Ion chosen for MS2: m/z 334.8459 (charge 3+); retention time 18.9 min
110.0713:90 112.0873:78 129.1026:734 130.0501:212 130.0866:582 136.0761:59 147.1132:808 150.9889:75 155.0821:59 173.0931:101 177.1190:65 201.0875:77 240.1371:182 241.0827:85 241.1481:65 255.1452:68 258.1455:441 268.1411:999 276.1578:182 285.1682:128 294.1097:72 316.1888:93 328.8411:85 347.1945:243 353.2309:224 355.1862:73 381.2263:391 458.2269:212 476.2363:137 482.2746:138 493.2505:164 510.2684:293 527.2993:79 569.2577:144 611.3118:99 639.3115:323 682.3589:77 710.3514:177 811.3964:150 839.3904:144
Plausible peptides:
  QRLEEAEK | near certain, 99%
Modified residues: none; Formula: C41H71N13O16; Intensity explained: 76%; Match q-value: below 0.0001
Annotation:
Imm-R-NH3: 112.0873
y1-H2O: 129.1026
y1-NH3: 130.0866
y1: 147.1132
EA-CO internal: 173.0931
EA internal: 201.0875
b4-H2O^2+: 255.1452
y2-H2O: 258.1455
b2-NH3: 268.1411
y2: 276.1578
b2: 285.1682
parent-H2O^3+: 328.8411
y3: 347.1945
b6-H2O^2+: 355.1862
b3-NH3: 381.2263
y4-H2O: 458.2269
y4: 476.2363
b4-NH3: 510.2684
b4: 527.2993
b5-NH3: 639.3115
b6-NH3: 710.3514
b7-NH3: 839.3904

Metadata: Source organism: Bombyx mori. The enzyme used for digestion was trypsin. Spectra were recorded on Orbitrap Exploris 480 using HCD fragmentation.